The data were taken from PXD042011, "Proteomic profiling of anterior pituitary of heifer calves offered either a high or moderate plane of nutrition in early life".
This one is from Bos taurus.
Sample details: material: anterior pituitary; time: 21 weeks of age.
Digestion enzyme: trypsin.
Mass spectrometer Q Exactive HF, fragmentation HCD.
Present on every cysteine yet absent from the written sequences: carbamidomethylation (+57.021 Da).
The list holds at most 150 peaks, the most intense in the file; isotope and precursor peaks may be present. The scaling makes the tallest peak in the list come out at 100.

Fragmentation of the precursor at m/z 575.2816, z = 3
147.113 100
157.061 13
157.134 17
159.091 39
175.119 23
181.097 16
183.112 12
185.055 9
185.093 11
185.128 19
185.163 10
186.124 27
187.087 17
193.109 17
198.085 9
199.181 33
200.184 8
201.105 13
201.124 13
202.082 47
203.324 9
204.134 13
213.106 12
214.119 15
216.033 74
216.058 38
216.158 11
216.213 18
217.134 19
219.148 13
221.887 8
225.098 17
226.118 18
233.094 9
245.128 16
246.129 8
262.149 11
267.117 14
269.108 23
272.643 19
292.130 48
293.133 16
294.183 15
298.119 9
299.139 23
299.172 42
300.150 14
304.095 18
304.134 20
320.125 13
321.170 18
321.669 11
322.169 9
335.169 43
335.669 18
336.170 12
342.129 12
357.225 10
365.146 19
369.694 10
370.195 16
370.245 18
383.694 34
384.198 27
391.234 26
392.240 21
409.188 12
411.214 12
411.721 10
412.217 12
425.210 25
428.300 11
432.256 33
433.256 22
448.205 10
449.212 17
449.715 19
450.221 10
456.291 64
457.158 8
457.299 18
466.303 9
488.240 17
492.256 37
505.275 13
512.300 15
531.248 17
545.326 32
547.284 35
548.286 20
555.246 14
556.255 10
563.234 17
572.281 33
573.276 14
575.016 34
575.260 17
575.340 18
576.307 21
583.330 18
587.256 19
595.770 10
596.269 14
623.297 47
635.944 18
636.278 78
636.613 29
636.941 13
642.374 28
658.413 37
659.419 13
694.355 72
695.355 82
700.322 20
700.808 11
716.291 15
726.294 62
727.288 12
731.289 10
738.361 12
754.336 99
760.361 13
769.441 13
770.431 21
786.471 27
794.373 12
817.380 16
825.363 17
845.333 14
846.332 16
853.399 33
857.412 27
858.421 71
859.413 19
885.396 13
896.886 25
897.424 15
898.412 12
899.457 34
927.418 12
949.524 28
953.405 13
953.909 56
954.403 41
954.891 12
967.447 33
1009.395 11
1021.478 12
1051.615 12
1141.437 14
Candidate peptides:
#1 RSIVWQEVYDDEGK	90%
PTMs: none
Chemical formula: C76H114N20O26
Monoisotopic mass: 1722.8213 Da
Precursor mass error: +1.0 ppm
Intensity explained: 13%
Cleavages seen: 10 of 13
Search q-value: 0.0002
Species: Bos taurus
Observed mass: 1722.823 Da
Stretches of unproven order: R1-I3, D11-E12
Peaks accounted for: 147.113 y1+ | 456.291 b4+ | 726.294 y6+ | 159.091 imm. W | 642.374 b5+ | 186.124 y2-H2O+ | 770.431 b6+ | 457.299 b4+ iso1 | 563.234 y5+ | 825.363 y7+ | 204.134 y2+ | 428.300 a4+ | 448.205 y4+ | 357.225 b3+
Probably co-isolated: HMRFPPMYEENSRDNPFK/4 at m/z 574.52, with 269.108 b2+ | 294.183 y2+ | 391.234 y3+ | 425.210 b3+ | 505.275 y4+ | 897.424 b7+